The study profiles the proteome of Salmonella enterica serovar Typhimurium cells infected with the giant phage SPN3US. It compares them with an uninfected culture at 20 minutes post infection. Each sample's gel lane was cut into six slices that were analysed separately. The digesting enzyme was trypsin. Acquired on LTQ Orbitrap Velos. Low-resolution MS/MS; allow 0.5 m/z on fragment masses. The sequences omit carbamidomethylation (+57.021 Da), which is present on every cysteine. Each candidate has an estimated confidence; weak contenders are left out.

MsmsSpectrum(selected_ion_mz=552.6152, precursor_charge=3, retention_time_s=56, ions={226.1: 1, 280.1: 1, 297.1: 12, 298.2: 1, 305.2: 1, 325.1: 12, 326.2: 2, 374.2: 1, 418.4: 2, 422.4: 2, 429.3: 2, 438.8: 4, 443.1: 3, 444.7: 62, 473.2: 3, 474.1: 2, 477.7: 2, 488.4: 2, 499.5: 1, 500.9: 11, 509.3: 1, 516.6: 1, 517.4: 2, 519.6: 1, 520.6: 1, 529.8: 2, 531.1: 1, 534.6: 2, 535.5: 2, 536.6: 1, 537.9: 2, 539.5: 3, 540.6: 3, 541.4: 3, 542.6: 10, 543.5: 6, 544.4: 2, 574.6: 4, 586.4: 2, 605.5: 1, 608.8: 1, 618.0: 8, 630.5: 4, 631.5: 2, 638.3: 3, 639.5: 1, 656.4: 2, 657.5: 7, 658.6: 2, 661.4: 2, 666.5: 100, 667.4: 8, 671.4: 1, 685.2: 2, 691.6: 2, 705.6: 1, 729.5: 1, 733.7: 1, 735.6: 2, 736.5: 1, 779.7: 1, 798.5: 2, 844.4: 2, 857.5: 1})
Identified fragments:
500.9 y9++
574.6 y10++ +F
618.0 y11++ +S
666.5 y12++ +P
444.7 y12+++
325.1 b3 +(pyro)-QNV
541.4 b10++
657.5 y12-H2O++
638.3 b6-H2O
297.1 a3
639.5 b6-H2O 13C
Rank 1: (pyro)-QNVPSFRPGDTVEVK [high]
Modified residues: cyclisation to pyroglutamate on the N-terminus | Chemical formula: C73H114N20O24 | Calculated mass: 1654.8315 Da | Bonds covered: 5 of 14 | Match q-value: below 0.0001